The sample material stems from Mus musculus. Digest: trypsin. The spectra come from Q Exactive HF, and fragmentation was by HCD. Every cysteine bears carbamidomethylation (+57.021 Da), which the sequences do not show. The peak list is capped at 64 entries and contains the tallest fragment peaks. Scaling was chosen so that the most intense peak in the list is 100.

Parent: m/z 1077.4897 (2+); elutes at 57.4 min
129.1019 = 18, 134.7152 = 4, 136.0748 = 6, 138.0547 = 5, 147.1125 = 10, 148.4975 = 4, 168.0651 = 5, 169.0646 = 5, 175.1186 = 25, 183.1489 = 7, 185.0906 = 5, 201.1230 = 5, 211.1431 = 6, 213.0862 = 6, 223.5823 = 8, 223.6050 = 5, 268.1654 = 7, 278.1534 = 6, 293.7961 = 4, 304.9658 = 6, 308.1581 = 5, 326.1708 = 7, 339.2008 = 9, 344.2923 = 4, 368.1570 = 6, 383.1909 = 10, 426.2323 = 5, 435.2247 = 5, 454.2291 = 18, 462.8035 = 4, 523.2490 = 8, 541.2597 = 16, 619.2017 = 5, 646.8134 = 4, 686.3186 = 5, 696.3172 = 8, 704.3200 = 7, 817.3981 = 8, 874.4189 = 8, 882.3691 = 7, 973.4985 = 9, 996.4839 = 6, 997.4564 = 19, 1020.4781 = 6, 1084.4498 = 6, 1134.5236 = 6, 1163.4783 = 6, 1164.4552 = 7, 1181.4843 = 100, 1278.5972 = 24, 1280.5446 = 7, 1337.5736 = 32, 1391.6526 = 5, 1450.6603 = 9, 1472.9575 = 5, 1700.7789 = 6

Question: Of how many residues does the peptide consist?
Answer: It contains 22 residues.

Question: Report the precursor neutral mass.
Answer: First m/z − 1.00728, then × 2: 2152.965 Da.

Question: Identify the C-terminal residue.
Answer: K, lysine.

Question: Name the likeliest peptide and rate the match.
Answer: {"DPLGASYLGVPSDADSSSSSNK": "very strong"}

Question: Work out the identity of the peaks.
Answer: y1 147.11 | y4 435.22 | y7 696.32 | y9 882.37 | y11 1084.45 | y12 1181.48 | y13 1280.54 | y14 1337.57 | y15 1450.66 | y17 1700.78 | b2 213.09 | b3 326.17 | b4 383.19 | b5 454.23 | b6 541.26 | b7 704.32 | b8 817.40 | b9 874.42 | b10 973.50 | y1-H2O 129.10 | y12-H2O 1163.48 | y12-NH3 1164.46 | b3-H2O 308.16 | b6-H2O 523.25 | b7-H2O 686.32 | a2 185.09 | a5 426.23 | internal PL-CO 183.15 | internal PL 211.14 | internal PLG 268.17 | internal PLGA 339.20 | imm. Y 136.07

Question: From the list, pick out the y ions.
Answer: y1, y4, y7, y9, y11, y12, y13, y14, y15 and y17.

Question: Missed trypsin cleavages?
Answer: Count: 0.

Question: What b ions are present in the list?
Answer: b2, b3, b4, b5, b6, b7, b8, b9 and b10.